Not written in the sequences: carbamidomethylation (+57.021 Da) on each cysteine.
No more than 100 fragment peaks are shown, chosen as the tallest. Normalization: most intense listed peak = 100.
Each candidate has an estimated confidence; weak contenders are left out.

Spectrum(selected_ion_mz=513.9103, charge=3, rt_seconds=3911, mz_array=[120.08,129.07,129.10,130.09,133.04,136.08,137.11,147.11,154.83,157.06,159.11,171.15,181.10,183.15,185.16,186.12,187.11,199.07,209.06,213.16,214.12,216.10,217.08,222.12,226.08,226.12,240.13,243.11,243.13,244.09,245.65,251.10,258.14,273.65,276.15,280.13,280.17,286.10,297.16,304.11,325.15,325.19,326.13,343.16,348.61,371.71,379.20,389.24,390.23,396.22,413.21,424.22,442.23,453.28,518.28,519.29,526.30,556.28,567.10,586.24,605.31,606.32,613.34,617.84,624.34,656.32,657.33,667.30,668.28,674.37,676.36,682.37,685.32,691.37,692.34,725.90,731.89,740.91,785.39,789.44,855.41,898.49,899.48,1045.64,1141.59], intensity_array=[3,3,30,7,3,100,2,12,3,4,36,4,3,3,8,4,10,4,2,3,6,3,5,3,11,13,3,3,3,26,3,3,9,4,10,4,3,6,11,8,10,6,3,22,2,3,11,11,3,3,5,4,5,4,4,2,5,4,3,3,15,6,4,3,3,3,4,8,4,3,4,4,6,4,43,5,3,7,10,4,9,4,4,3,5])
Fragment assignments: y(1) at 147.11; y(2) at 276.15; y(3) at 389.24; y(4) at 518.28; y(5) at 605.31; y(6) at 692.34; y(7) at 855.41; b(2) at 244.09; b(3) at 343.16; b(4) at 442.23; b(5) at 556.28; b(6) at 685.32; y(1)-18 at 129.10; y(1)-17 at 130.09; y(2)-18 at 258.14; b(2)-18 at 226.08; b(3)-18 at 325.15; b(3)-17 at 326.13; b(4)-18 at 424.22; b(6)-18 at 667.30; b(6)-17 at 668.28; a(2) at 216.10; internal NV-28 at 186.12; internal SE-18 at 199.07; internal NV at 214.12; internal SE at 217.08; internal EL at 243.13; internal YS at 251.10; internal SSE-18 at 286.10; internal SSE at 304.11; imm Y at 136.08
Best match: ENVVNEYSSELEK
ID confidence: confident, 99%
Mods: none; Molecular formula: C65H102N16O27; Precursor error: -0.6 ppm; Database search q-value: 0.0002; From protein: Fibrinogen beta chain (FGB, P02675); Protein positions: 166-178; Observed mass: 1538.709 Da; Cleavage: one end was not made by the enzyme; Order not shown by the fragments: E1-N2

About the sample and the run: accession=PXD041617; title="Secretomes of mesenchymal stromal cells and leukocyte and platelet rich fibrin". Species of origin: Homo sapiens. The study compares the secreted proteome of human bone marrow mesenchymal stromal cells with that of leukocyte- and platelet-rich fibrin, an established growth-factor therapy, in the context of wound healing and regeneration. Conditioned media from three donors per group were analysed by label-free quantitative proteomics, with an additional pooled sample per group. Sample details: material: L-PRF conditioned medium; extract: conditioned medium, 3 kDa ultrafiltration. Digest: trypsin. Setup: LTQ Orbitrap Elite, HCD.